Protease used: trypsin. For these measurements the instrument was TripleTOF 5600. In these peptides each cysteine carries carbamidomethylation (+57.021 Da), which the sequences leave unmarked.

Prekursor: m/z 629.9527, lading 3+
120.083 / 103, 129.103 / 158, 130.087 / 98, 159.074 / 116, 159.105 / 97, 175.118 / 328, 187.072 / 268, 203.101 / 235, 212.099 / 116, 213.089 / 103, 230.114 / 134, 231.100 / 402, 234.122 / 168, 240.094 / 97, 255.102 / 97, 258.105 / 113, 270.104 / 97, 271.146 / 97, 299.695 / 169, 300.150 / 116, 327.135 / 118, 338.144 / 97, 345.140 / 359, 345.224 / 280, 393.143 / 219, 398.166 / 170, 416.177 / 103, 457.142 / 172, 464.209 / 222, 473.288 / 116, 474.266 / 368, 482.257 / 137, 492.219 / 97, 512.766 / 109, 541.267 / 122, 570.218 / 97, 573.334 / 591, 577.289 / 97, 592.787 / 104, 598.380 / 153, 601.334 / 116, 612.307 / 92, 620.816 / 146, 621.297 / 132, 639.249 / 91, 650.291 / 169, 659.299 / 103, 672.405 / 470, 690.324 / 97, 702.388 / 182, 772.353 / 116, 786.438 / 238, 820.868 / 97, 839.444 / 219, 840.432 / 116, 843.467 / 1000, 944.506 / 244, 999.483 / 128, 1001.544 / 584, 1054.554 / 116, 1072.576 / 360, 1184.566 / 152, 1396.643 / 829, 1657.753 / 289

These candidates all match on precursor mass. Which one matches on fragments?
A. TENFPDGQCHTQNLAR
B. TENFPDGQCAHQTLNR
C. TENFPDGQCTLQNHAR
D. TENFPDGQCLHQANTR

A = TENFPDGQCHTQNLAR. Series b and y, matched ions: 14 for A, 11 for B, 11 for C and 11 for D.

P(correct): 99%
Fragment annotation: 120.083 = imm(F); 175.118 = y1; 203.101 = a2; 213.089 = b2-H2O; 231.100 = b2; 327.135 = b3-H2O; 345.140 = b3; 398.166 = internal PDGQ; 473.288 = y4; 592.787 = y10^2; 601.334 = y5; 650.291 = y11^2; 702.388 = y6; 772.353 = y13^2; 820.868 = y14-NH3^2; 839.444 = y7; 999.483 = y8; 1184.566 = y10; 1396.643 = y12; 1657.753 = y14